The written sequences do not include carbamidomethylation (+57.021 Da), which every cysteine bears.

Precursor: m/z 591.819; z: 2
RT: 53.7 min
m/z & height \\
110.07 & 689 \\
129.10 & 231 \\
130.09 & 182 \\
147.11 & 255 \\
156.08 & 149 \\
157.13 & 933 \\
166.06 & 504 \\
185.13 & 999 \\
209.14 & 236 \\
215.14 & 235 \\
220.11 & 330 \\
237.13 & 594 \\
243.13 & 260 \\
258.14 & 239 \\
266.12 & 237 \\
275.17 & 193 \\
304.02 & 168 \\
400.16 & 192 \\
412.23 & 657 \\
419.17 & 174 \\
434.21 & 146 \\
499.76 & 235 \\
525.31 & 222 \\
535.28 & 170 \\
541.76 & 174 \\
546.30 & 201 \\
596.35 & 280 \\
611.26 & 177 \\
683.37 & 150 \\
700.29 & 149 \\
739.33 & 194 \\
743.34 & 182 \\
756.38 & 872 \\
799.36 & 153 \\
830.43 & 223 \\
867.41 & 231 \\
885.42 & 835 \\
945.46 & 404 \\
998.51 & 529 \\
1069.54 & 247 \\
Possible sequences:
1. LALECALHQK, 99%
PTMs: only the fixed ones; Chemical formula: C51H87N15O15S; Matched intensity: 67%; Backbone bonds with an ion: 9 of 9; Protein's organism: Helicobacter cinaedi; Measured neutral mass: 1181.623 Da; Order taken from the database: none
Interpreted peaks: 185.13: b2 | 157.13: a2 | 756.38: y6 | 885.42: y7 | 110.07: imm. H | 412.23: y3 | 998.51: y8 | 596.35: y5 | 243.13: internal LE | 147.11: y1 | 1069.54: y9 | 258.14: y2-NH3 | 266.12: internal HQ | 215.14: internal LE-CO | 499.76: y8++ | 129.10: y1-H2O | 867.41: y7-H2O | 525.31: y4 | 275.17: y2 | 130.09: y1-NH3 | 535.28: y9++ | 434.21: y7-H2O++

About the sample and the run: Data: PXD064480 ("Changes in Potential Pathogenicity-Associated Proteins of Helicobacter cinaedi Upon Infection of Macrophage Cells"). Source species: Helicobacter cinaedi CCUG 18818 = ATCC BAA-847. Conditions of this sample: strain: ATCC BAA-847. Protein cleavage by trypsin. Instrument of acquisition: Q Exactive HF.